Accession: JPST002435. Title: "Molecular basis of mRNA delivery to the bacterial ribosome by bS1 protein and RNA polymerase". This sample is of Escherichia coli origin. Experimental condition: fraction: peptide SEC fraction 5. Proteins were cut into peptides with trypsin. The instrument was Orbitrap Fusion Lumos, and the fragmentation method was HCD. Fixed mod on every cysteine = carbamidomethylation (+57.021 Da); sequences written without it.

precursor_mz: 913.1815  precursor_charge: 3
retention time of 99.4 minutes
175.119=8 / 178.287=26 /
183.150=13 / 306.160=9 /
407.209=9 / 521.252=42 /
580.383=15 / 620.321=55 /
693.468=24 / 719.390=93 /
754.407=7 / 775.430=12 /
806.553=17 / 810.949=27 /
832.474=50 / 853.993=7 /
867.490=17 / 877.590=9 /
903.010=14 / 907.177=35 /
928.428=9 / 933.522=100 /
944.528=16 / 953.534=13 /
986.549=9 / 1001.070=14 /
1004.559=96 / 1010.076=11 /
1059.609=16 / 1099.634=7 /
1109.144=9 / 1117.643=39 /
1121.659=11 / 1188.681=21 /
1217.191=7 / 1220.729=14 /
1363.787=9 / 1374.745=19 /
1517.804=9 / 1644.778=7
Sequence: AGKPLLIIAEDVE[+14.0157]GEALATLVVNTMR
Match confidence: 90%
Runners-up: none in contention
Modifications: methylation on E13
Formula: C121H209N31O38S
Explained intensity: 92%
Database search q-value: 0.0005
Neutral mass: 2736.523 Da
Residues the ladder does not order: A1-L6, E10-D11, G14-E15
Marked peaks: {"y1": 175.119, "y2": 306.160, "y3": 407.209, "y4": 521.252, "y5": 620.321, "y6": 719.390, "y7": 832.474, "y8": 933.522, "y9": 1004.559, "y10": 1117.643, "y11": 1188.681, "y13": 1374.745, "y14": 1517.804, "b6": 580.383, "b7": 693.468, "b8": 806.553, "b9": 877.590, "b11": 1121.659, "b12": 1220.729, "b13": 1363.787, "b15 2+": 775.430, "b16 2+": 810.949, "b17 2+": 867.490, "b18 2+": 903.010, "b19 2+": 953.534, "b20 2+": 1010.076, "b21 2+": 1059.609, "b22 2+": 1109.144, "y9-H2O": 986.549, "y10-H2O": 1099.634, "b19-H2O 2+": 944.528, "b20-H2O 2+": 1001.070, "precursor-H2O 3+": 907.177}